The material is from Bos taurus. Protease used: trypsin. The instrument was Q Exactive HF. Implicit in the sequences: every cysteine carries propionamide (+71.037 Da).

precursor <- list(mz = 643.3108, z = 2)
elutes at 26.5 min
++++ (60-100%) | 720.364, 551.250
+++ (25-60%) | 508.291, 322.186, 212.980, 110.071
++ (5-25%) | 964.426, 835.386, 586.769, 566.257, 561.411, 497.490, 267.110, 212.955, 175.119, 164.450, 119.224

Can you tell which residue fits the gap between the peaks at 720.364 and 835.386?
The peaks are 115.022 apart, matching aspartate (D) with residue mass 115.027.

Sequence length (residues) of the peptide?
Its length is 11 residues.

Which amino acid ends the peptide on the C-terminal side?
It is arginine (R).

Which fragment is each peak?
175.119 [y1+ +R] | 508.291 [y4+ +YGL] | 720.364 [y6+ +PD] | 835.386 [y7+ +D] | 964.426 [y8+ +E] | 551.250 [y9++ +H] | 586.769 [y10++ +A] | 322.186 [b3+ +LAH] | 566.257 [b5+ +ED] | 267.110 [internal HE] | 110.071 [immonium H]

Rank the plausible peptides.
LAHEDPDYGLR (99%)

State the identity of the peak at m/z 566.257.
At m/z 566.257: b5+, corresponding to the first 5 residues (LAHED), charge 1+.